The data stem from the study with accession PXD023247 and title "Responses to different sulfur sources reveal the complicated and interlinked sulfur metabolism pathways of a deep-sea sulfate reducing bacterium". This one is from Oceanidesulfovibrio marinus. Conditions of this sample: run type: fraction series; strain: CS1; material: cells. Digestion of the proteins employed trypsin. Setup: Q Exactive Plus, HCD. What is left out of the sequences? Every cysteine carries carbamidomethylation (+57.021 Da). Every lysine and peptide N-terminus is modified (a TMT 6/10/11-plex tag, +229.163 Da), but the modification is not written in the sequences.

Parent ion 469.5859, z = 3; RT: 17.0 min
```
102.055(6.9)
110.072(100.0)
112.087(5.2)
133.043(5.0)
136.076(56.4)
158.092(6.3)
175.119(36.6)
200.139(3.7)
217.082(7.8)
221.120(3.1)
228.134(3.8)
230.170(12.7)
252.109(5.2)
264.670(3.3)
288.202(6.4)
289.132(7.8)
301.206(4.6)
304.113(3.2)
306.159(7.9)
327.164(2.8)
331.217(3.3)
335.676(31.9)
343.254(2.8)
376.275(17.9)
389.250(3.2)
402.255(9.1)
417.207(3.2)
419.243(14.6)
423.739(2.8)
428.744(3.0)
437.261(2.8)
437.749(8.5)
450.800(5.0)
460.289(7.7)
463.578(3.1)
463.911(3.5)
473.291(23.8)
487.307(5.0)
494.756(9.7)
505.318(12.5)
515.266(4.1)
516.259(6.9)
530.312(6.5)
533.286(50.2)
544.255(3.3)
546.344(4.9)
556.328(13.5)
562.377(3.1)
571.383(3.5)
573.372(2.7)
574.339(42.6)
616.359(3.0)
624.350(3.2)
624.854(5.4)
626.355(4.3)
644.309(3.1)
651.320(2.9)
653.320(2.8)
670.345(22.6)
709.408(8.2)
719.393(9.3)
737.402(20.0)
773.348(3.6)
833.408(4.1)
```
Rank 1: ATATYHNIMR, near certain
PTMs: only the fixed ones | Formula: C58[13C]4H100N17[15N]O17S | Backbone bonds with an ion: 9 of 9 | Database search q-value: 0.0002 | Source protein: Flavin reductase family protein (DQK91_03870, A0A6P1ZL31) | Protein positions: 52-61 | Measured neutral mass: 1405.736 Da
Annotation: 110.072 = imm. H | 136.076 = imm. Y | 533.286 = y4+ | 574.339 = b4+ | 175.119 = y1+ | 335.676 = y5++ | 473.291 = b3+ | 670.345 = y5+ | 737.402 = b5+ | 419.243 = y3+ | 556.328 = b4-H2O+ | 230.170 = whole tag | 494.756 = b7++ | 719.393 = b5-H2O+ | 402.255 = b2+ | 709.408 = a5+ | 306.159 = y2+ | 289.132 = y2-NH3+ | 516.259 = y4-NH3+ | 158.092 = y1-NH3+ | 112.087 = imm. R-NH3 | 252.109 = internal-HN | 546.344 = a4+ | 301.206 = b1+ | 833.408 = y6+ | 228.134 = internal-NI | 200.139 = internal-NI-CO | 463.911 = p-NH3+++ | 417.207 = y6++ | 463.578 = p-H2O+++ | 327.164 = y5-NH3++ | 653.320 = y5-NH3+